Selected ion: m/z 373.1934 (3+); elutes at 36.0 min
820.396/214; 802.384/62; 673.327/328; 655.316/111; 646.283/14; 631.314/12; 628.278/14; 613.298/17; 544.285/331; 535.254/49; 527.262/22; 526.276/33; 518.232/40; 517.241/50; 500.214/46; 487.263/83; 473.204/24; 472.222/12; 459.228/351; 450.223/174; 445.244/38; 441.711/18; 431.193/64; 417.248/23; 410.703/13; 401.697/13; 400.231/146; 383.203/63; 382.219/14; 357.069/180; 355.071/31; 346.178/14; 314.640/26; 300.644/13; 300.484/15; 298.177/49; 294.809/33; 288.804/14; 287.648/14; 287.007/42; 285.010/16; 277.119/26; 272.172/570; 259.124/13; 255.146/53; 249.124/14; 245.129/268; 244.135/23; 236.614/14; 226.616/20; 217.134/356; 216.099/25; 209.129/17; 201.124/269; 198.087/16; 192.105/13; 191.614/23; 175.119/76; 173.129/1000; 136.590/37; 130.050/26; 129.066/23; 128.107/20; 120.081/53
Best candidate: SLPFEGSQPR
Match probability: 0.99
Matched intensity: 86%
Backbone bonds with an ion: 8 of 9
From protein: Ferredoxin-fold anticodon-binding domain-containing protein 1 (FDXACB1, Q9BRP7)
Location: 197-206
Taxon: Homo sapiens
Marked peaks: a2+ = 173.129 | y2+ = 272.172 | int(PF-CO) = 217.134 | y8++ = 459.228 | y5+ = 544.285 | y6+ = 673.327 | b2+ = 201.124 | int(PF) = 245.129 | y7+ = 820.396 | y8-H2O++ = 450.223 | y3+ = 400.231 | y6-H2O+ = 655.316 | y4+ = 487.263 | y1+ = 175.119 | int(PFEG) = 431.193 | y3-NH3+ = 383.203 | y7-H2O+ = 802.384 | imm F = 120.081 | y2-NH3+ = 255.146 | b3+ = 298.177 | b4+ = 445.244 | y2++ = 136.590 | y5-H2O+ = 526.276 | int(FE) = 277.119 | int(SQ) = 216.099 | a4+ = 417.248 | y4++ = 244.135 | y5-NH3+ = 527.262 | b6-H2O+ = 613.298 | int(SQ-H2O) = 198.087 | y3-H2O+ = 382.219 | int(FE-CO) = 249.124 | int(PFEGSQ) = 646.283 | y7++ = 410.703 | y3-NH3++ = 192.105 | y7-H2O++ = 401.697 | b6+ = 631.314

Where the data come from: This sample is of Homo sapiens origin. Enzymatic digestion was performed using trypsin. Peptides were fragmented with HCD.